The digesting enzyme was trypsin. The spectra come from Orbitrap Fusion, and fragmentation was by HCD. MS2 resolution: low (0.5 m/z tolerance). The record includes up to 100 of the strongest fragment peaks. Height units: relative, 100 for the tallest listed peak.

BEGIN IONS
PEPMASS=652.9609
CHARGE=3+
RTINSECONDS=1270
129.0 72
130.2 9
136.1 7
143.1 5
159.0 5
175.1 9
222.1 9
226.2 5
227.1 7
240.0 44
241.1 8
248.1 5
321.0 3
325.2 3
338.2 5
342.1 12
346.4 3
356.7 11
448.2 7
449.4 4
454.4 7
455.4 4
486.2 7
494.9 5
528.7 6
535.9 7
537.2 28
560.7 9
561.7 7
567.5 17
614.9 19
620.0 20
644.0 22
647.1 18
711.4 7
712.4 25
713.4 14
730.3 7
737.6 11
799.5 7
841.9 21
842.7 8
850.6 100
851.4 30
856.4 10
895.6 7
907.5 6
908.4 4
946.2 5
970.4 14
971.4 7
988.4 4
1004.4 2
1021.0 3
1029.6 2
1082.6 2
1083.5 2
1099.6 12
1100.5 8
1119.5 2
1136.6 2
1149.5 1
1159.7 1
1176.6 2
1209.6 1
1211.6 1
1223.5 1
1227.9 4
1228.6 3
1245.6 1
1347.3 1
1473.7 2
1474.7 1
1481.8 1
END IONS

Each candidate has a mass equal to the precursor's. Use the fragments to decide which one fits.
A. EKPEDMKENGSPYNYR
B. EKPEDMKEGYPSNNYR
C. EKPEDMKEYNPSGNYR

A. Ion types: b and y; matched: 16 for A, 10 for B and 10 for C.

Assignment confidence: very strong, 99%
Peak identities: 136.1 imm Y, 175.1 y1, 240.0 b2-H2O, 356.7 y5^2+ or b6-H2O^2+, 567.5 y14^3+, 647.1 precursor-H2O^3+, 712.4 y5, 713.4 y5 isotope, 730.3 b6, 737.6 y12^2+, 799.5 y6, 841.9 y14-NH3^2+ or y14-H2O^2+, 850.6 y14^2+, 856.4 y7, 970.4 y8, 971.4 y8 isotope, 1099.6 y9, 1100.5 y9 isotope, 1228.6 b11-NH3, 1245.6 b11, 1473.7 y12, 1474.7 y12 isotope